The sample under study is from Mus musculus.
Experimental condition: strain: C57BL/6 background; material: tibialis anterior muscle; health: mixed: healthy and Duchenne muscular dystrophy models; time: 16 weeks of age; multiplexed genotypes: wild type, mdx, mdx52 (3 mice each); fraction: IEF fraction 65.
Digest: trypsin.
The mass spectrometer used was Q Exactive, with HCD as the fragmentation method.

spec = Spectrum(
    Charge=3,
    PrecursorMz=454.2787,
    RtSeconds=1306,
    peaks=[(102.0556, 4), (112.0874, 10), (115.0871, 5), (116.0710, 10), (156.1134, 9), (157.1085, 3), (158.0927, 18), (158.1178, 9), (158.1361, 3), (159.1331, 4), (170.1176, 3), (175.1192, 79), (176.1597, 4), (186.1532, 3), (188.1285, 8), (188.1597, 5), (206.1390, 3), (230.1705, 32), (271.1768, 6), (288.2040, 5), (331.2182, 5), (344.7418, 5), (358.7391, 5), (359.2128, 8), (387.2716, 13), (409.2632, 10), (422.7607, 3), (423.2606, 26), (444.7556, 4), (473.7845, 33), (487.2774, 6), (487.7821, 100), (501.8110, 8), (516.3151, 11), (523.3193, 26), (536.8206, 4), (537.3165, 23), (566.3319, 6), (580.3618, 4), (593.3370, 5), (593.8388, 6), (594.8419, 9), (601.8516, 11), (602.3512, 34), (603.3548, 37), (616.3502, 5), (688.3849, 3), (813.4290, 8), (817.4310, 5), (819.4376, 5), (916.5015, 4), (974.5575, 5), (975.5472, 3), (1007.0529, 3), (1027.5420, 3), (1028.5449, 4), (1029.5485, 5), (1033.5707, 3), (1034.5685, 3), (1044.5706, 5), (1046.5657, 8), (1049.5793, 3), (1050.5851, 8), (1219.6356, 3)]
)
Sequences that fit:
1. (+229.16)-EK(+229.16)EEVIR, probability 99%
Modified residues: a TMT 6/10/11-plex tag on the N-terminus and a TMT 6/10/11-plex tag on K2 | Formula: C54[13C]8H107N13[15N]2O18 | Intensity explained: 52% | Bond coverage: 6 of 6 | Source protein: Titin (Ttn, A2ASS6) | Species: Mus musculus | Residues the ladder does not order: none
Explained peaks: immonium E at 102.06, immonium R-17 at 112.09, y_1-18 at 157.11, y_1-17 at 158.09, y_1 at 175.12, intact tag at 230.17, y_2-17 at 271.18, y_2 at 288.20, a_1 at 331.22, b_2^2 at 358.74, b_1 at 359.21, y_3 at 387.27, b_3^2 at 423.26, b_4^2 at 487.78, y_6^2 at 501.81, y_4 at 516.32, b_5^2 at 537.32, int. K(+229.16)EE at 616.35, b_4 at 974.56